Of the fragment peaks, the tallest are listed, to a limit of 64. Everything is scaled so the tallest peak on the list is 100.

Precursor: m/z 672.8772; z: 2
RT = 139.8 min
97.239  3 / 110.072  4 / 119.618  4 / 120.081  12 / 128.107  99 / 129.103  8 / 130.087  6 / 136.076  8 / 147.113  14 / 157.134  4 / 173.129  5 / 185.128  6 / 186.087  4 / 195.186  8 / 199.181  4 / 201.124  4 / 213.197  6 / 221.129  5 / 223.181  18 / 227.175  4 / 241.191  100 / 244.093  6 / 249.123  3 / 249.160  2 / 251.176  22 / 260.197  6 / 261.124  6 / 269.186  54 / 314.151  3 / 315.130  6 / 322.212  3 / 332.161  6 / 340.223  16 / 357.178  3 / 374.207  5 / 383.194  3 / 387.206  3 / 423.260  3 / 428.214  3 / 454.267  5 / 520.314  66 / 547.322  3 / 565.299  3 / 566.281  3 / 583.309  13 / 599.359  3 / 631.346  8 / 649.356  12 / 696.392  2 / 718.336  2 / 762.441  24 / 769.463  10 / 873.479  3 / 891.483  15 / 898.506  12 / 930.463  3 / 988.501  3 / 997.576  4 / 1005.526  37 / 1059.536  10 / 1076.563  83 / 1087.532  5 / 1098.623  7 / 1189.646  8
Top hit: [Acetyl]-LLANELEPYIK (0.75)
Observed mass: 1343.740 Da
Peak identities:
a_1: 128.107
y_1-H2O: 129.103
y_1-NH3: 130.087
immonium Y: 136.076
y_1: 147.113
internal-LA-CO: 157.134
internal-LA: 185.128
internal-AN: 186.087
a_2: 241.191
internal-NE: 244.093
b_2-H2O: 251.176
y_2: 260.197
internal-PY: 261.124
b_2: 269.186
internal-ANE: 315.130
b_3-H2O: 322.212
b_3: 340.223
internal-NEL: 357.178
internal-PYI: 374.207
y_3: 423.260
internal-LANE: 428.214
b_4: 454.267
y_4: 520.314
b_5-H2O: 565.299
b_5-NH3: 566.281
b_5: 583.309
y_5-H2O: 631.346
y_5: 649.356
b_6: 696.392
y_6: 762.441
y_7-H2O: 873.479
y_7: 891.483
y_8-NH3: 988.501
y_8: 1005.526
y_9-NH3: 1059.536
y_9: 1076.563
y_10: 1189.646

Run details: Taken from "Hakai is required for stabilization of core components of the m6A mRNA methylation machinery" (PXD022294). The sample was taken from Drosophila melanogaster. Conditions of this sample: strain: S2R+; material: cells; silac mix: Hakai knockdown (heavy) vs lacZ control knockdown (light), forward. Protease: trypsin. Instrument: Q Exactive Plus; fragmentation: HCD.